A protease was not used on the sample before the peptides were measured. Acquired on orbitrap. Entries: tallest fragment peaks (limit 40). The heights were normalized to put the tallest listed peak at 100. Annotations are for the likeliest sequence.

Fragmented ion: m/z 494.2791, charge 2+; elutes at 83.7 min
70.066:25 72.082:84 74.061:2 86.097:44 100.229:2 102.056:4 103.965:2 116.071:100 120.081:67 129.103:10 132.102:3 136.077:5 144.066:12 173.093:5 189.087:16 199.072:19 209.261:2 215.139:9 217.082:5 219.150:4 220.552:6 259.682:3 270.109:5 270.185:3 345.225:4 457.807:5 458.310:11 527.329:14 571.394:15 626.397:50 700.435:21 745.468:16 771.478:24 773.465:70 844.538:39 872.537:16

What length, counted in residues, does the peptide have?
It has 9 residues.

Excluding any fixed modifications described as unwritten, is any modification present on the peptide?
No, none.

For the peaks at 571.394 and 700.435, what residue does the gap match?
Subtraction gives 129.041, which matches the residue mass of glutamate (E) (129.043).

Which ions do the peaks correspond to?
132.102 is y1 | 345.225 is y3 | 458.310 is y4 | 571.394 is y5 | 700.435 is y6 | 771.478 is y7 | 217.082 is b2 | 199.072 is b2-H2O | 270.109 is b3-H2O | 189.087 is a2 | 74.061 is Imm-T | 86.097 is Imm-L/I | 102.056 is Imm-E

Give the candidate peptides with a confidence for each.
DTAELLRGL, probability 0.99

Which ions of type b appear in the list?
b2.

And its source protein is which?
F-box/LRR-repeat protein 5 (FBXL5, Q9UKA1), residues 163 to 171.

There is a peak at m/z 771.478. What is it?
The ion y7 accounts for m/z 771.478: the last 7 residues (AELLRGL), charge 1+.

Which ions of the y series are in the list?
y1, y3, y4, y5, y6 and y7.